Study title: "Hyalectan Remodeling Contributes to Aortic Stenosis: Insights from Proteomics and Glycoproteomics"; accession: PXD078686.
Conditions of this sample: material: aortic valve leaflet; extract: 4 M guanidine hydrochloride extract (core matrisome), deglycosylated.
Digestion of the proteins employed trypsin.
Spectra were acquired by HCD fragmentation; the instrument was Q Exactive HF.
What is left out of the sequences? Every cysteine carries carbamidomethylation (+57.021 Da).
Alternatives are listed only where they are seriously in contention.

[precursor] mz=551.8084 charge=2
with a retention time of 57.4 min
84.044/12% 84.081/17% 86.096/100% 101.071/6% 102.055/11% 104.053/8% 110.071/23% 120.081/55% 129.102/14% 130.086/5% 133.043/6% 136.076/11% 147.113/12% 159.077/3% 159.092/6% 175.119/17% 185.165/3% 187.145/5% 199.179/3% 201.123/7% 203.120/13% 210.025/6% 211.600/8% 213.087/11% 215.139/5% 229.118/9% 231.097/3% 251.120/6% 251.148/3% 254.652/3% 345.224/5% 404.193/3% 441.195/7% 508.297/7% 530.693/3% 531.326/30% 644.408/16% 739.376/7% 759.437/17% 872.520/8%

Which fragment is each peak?
175.12 → y1
345.22 → y3
531.33 → y5
644.41 → y6
759.44 → y7
872.52 → y8
231.10 → b2
213.09 → b2-H2O
441.20 → b4-H2O
102.06 → a1
187.15 → internal-TL-CO
201.12 → internal-IS
215.14 → internal-TL
229.12 → internal-LD
84.04 → imm. E-H2O
86.10 → imm. L/I

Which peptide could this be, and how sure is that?
ETLDISVGLR
Conf.: 99%

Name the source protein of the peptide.
Fin bud initiation factor homolog (FIBIN, Q8TAL6), residues 175 to 184.

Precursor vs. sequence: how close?
The m/z calculates to 551.8088, so the error is -0.7 ppm.